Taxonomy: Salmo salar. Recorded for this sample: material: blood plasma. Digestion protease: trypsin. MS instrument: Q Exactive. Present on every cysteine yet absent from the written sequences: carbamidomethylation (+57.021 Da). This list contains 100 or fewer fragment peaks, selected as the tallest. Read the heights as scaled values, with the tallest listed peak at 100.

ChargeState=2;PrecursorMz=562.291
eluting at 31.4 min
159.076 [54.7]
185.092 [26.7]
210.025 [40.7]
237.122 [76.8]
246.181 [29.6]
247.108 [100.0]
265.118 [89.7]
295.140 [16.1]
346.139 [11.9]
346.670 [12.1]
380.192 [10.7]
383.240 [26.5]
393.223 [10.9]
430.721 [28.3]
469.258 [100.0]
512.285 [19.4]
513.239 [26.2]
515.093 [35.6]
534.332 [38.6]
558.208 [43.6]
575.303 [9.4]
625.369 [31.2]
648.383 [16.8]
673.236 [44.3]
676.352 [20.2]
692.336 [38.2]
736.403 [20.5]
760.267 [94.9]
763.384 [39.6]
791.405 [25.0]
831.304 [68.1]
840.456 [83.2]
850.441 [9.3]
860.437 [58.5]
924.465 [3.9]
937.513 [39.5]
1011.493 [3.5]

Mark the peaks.
y2 at 246.181, y3 at 383.240, y4 at 512.285, y5 at 625.369, y7 at 840.456, y8 at 937.513, y8^2+ at 469.258, y6-NH3 at 736.403, a2 at 159.076, internal-LEH at 380.192, internal-PSQLEH at 692.336

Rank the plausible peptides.
DAPSQLEHVK
P(correct): 99%
Alternatives: none in contention

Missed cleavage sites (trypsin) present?
None present.

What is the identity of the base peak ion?
The peak at m/z 469.258 belongs to y8^2+, i.e. the last 8 residues (PSQLEHVK), charge 2+.